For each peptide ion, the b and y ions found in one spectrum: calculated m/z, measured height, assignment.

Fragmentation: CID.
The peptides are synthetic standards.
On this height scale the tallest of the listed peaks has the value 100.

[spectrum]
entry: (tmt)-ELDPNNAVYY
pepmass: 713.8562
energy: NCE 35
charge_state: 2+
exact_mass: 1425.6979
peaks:
345.14: I = 48.7 y2
359.21: I = 2.5 b1
444.21: I = 3.8 y3
472.30: I = 2.5 b2
515.25: I = 2.5 y4
587.32: I = 8.8 b3
798.42: I = 1.3 b5
840.39: I = 3.8 y7
912.46: I = 2.5 b6
955.42: I = 1.3 y8
983.50: I = 13.8 b7
1068.50: I = 2.5 y9
1082.57: I = 100.0 b8
1245.63: I = 1.3 b9

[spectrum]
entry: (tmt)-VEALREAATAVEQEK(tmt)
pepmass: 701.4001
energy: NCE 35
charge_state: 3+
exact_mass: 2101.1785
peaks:
329.24: I = 7.9 b1
376.28: I = 44.4 y1
399.76: I = 12.7 b5(2+)
431.25: I = 1.6 y5(2+)
458.28: I = 17.5 b2
464.28: I = 11.1 b6(2+)
499.80: I = 7.9 b7(2+)
505.32: I = 34.9 y2
517.29: I = 1.6 y7(2+)
529.32: I = 11.1 b3
535.31: I = 11.1 b8(2+)
585.84: I = 20.6 b9(2+)
588.33: I = 3.2 y9(2+)
621.36: I = 66.7 b10(2+)
633.38: I = 61.9 y3
642.40: I = 14.3 b4
652.85: I = 3.2 y10(2+)
670.89: I = 77.8 b11(2+)
730.90: I = 4.8 y11(2+)
735.41: I = 100.0 b12(2+)
762.42: I = 52.4 y4
787.44: I = 7.9 y12(2+)
798.50: I = 3.2 b5
799.44: I = 41.3 b13(2+)
822.96: I = 38.1 y13(2+)
861.49: I = 28.6 y5
863.96: I = 60.3 b14(2+)
887.48: I = 25.4 y14(2+)
927.55: I = 4.8 b6
932.53: I = 19.0 y6
998.58: I = 3.2 b7
1033.57: I = 9.5 y7
1069.62: I = 4.8 b8
1104.61: I = 4.8 y8
1170.67: I = 3.2 b9
1175.65: I = 4.8 y9
1241.71: I = 7.9 b10
1304.69: I = 4.8 y10
1340.77: I = 7.9 b11
1469.82: I = 6.3 b12
1597.87: I = 1.6 b13

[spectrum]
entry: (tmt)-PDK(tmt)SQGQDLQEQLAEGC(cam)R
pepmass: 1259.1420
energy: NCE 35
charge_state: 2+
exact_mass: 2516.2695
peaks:
392.17: I = 5.0 y3
442.25: I = 11.0 b2
521.21: I = 4.0 y4
592.25: I = 6.0 y5
602.29: I = 1.0 y10(2+)
659.81: I = 3.0 y11(2+)
705.33: I = 4.0 y6
723.84: I = 2.0 y12(2+)
752.35: I = 3.0 y13(2+)
778.43: I = 4.0 b10(2+)
799.51: I = 9.0 b3
816.38: I = 8.0 y14(2+)
833.39: I = 15.0 y7
842.95: I = 3.0 b11(2+)
859.89: I = 2.0 y15(2+)
886.54: I = 7.0 b4
906.98: I = 5.0 b12(2+)
962.44: I = 10.0 y8
963.52: I = 6.0 b13(2+)
999.04: I = 8.0 b14(2+)
1014.60: I = 14.0 b5
1038.52: I = 67.0 y16(2+)
1063.56: I = 8.0 b15(2+)
1071.62: I = 7.0 b6
1090.49: I = 8.0 y9
1092.07: I = 3.0 b16(2+)
1096.03: I = 2.0 y17(2+)
1172.09: I = 14.0 b17(2+)
1199.68: I = 27.0 b7
1203.58: I = 100.0 y10
1314.71: I = 68.0 b8
1318.61: I = 11.0 y11
1427.79: I = 5.0 b9
1446.66: I = 2.0 y12
1503.69: I = 11.0 y13
1555.85: I = 8.0 b10
1631.74: I = 1.0 y14
1684.89: I = 16.0 b11
1718.78: I = 8.0 y15
1812.95: I = 4.0 b12
1926.03: I = 2.0 b13
1997.07: I = 3.0 b14